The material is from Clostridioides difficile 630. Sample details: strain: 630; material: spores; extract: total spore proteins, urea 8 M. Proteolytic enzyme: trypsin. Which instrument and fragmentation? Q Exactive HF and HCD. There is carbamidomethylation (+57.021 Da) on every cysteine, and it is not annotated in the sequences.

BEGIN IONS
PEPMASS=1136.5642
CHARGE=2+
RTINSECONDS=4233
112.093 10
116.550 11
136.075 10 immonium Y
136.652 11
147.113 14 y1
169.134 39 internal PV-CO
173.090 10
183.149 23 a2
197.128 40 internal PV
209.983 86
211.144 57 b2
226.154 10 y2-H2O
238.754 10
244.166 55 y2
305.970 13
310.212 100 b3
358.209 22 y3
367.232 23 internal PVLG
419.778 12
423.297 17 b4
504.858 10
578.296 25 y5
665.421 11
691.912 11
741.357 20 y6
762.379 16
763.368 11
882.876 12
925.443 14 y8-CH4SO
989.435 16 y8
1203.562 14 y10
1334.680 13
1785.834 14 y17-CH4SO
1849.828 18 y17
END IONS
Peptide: IPVLGGETNTSTIM[Oxidation]TYGYNPK (prob. 0.99)
Modifications: oxidation on M14; Theoretical neutral mass: 2271.1093 Da; Error: +2.0 ppm; Backbone bonds with an ion: 10 of 20; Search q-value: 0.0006; Protein: Phosphoribosylformylglycinamidine synthase (purL, Q18CW3); Protein positions: 702-722; Protein's organism: Clostridioides difficile; Order taken from the database: I1-P2, G5-S11, T12-I13, M14-T15, G17-Y18